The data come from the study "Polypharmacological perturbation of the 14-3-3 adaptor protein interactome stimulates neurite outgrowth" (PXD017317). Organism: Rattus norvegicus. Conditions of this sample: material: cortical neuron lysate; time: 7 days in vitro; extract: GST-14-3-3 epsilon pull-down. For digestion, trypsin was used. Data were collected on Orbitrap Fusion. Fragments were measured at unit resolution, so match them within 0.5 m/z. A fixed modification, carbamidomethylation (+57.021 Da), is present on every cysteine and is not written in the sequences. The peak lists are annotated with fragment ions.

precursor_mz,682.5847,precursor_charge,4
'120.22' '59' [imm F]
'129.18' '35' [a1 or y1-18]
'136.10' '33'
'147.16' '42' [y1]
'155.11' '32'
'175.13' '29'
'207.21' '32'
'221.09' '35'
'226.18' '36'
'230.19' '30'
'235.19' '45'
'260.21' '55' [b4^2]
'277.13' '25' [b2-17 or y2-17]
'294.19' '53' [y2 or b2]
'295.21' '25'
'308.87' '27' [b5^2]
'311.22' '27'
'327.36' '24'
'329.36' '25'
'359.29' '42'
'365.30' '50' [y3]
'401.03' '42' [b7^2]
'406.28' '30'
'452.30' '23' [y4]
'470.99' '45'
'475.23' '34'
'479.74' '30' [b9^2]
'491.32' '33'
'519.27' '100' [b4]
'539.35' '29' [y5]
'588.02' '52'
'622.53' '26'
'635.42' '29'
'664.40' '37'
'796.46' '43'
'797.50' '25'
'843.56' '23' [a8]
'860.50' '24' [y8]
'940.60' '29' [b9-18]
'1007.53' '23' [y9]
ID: RHPQPLAASFSSPGSSLFSSFSSAM[Oxidation]K (strong, 90%)
Molecular formula: C120H183N33O38S; Explained intensity: 46%; Source protein: Synapsin-3 (Syn3, O70441); Organism: Rattus norvegicus; Observed mass: 2726.310 Da